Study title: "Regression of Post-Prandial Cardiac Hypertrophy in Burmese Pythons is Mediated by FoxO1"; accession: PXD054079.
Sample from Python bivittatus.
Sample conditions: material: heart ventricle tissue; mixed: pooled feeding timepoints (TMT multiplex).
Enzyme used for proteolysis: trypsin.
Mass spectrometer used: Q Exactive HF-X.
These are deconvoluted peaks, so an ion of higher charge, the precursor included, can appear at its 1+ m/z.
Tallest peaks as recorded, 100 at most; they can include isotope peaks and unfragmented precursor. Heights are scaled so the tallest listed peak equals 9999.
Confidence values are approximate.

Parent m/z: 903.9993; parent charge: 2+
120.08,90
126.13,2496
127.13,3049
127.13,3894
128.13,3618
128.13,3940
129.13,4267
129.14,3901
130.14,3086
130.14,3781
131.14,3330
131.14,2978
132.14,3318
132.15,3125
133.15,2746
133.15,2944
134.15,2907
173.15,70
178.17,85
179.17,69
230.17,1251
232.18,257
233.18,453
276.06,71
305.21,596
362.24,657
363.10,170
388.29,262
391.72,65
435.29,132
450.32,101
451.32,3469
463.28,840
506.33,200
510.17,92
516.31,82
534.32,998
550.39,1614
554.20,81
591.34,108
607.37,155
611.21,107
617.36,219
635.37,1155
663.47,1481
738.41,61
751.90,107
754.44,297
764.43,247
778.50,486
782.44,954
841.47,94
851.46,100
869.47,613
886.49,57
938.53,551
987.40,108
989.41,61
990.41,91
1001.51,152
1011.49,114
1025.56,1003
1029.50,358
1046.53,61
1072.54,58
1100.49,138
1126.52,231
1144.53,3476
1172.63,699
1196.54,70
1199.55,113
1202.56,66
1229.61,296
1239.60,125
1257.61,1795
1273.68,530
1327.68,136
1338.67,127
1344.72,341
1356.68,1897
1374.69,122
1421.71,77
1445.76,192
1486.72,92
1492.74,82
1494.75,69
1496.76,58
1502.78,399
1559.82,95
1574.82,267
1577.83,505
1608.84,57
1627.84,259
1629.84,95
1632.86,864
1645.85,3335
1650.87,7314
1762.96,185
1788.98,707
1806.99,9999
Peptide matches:
1) (+304.21)-GTATFSC(+57.02)DIVK(+304.21), probability 0.99
Theoretical neutral mass: 1805.9843 Da | Precursor error: -0.1 ppm | Intensity explained: 83% | Bonds covered: 10 of 10 | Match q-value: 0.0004 | Precursor neutral mass: 1805.984 Da | Residues the ladder does not order: none
Fragment annotation: 120.08 = imm. F, 126.13 = reporter ion, 127.13 = reporter ion, 127.13 = reporter ion, 128.13 = reporter ion, 128.13 = reporter ion, 129.13 = reporter ion, 129.14 = reporter ion, 130.14 = reporter ion, 130.14 = reporter ion, 131.14 = reporter ion, 131.14 = reporter ion, 132.14 = reporter ion, 132.15 = reporter ion, 133.15 = reporter ion, 133.15 = reporter ion, 134.15 = reporter ion, 276.06 = C(+57.02)D internal, 305.21 = cleaved tag, 362.24 = b1, 363.10 = SC(+57.02)D internal, 435.29 = a2, 451.32 = y1, 463.28 = b2, 506.33 = a3, 510.17 = FSC(+57.02)D internal, 516.31 = b3-H2O, 534.32 = b3, 550.39 = y2, 607.37 = a4, 617.36 = b4-H2O, 635.37 = b4, 663.47 = y3, 754.44 = a5, 764.43 = b5-H2O, 778.50 = y4, 782.44 = b5, 841.47 = a6, 851.46 = b6-H2O, 869.47 = b6, 938.53 = y5, 1001.51 = a7, 1011.49 = b7-H2O, 1025.56 = y6, 1029.50 = b7, 1126.52 = b8-H2O, 1144.53 = b8, 1172.63 = y7, 1229.61 = a9, 1239.60 = b9-H2O, 1257.61 = b9, 1273.68 = y8, 1327.68 = y9-NH3, 1338.67 = b10-H2O, 1344.72 = y9, 1356.68 = b10, 1445.76 = y10, 1806.99 = precursor